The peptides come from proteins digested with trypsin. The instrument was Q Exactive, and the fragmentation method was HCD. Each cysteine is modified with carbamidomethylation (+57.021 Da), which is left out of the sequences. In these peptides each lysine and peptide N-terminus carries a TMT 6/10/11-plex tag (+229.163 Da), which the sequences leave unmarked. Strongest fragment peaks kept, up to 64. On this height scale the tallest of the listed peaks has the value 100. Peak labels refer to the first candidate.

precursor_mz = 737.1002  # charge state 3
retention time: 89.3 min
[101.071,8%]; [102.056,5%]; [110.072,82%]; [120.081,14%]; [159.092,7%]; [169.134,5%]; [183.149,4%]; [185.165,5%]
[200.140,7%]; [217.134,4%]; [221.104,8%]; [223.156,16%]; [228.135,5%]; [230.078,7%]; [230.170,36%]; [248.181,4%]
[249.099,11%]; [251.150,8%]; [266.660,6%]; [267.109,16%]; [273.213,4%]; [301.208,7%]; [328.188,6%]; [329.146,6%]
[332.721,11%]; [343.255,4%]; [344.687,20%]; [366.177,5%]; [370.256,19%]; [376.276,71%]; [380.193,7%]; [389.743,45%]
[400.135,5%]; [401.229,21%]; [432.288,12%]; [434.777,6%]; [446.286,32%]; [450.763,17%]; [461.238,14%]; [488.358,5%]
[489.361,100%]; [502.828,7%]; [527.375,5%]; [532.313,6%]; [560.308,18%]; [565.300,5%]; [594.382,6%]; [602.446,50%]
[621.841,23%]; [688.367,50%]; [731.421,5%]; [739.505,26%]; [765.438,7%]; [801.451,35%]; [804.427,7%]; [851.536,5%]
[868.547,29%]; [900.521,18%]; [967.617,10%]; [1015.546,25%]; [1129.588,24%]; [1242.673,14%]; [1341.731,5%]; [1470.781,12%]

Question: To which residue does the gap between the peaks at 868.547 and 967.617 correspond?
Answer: The separation is 99.070, consistent with valine (V) at residue mass 99.068.

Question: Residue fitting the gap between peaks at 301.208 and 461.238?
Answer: Spacing 160.030 -> cysteine (C) with carbamidomethylation, residue mass 160.031.

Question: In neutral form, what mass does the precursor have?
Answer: Multiplying (m/z − 1.00728) by 3 gives a neutral mass of 2208.279 Da.

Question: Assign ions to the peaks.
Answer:
y1 +K	376.276
y2 +L	489.361
y3 +I	602.446
y4 +H	739.505
y4²⁺	370.256
y5 +E	868.547
y5²⁺	434.777
y6 +V	967.617
b1 +A	301.208
b2 +C	461.238
b3 +V	560.308
b4 +Q	688.367
b5 +L	801.451
b6 +V	900.521
b7 +D	1015.546
b8 +N	1129.588
b9 +L	1242.673
b10 +V	1341.731
b11 +E	1470.781
b12²⁺ +H	804.427
a1	273.213
a3	532.313
p-NH3³⁺	731.421
int VQ-CO	200.140
int HI-CO	223.156
int VQ	228.135
int DN	230.078
int EH-H2O	249.099
int HI	251.150
int EH	267.109
int LVD	328.188
int VDN	329.146
int VEH	366.177
int EHI	380.193
imm. Q	101.071
imm. E	102.056
imm. H	110.072
tag ion	230.170

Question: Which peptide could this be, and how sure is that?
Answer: ACVQLVDNLVEHILK
Match confidence: firm, 99%

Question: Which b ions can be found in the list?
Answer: b1, b2, b3, b4, b5, b6, b7, b8, b9, b10, b11 and b12.

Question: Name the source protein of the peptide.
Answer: Nipped-B protein (NIPBL, I3K968), residues 1832 to 1846.

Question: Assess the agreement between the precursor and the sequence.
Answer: With a calculated m/z of 737.0975, the error comes to +3.7 ppm.

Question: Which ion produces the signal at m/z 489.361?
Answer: You are looking at y2 at m/z 489.361, which corresponds to the last 2 residues (LK), charge 1+.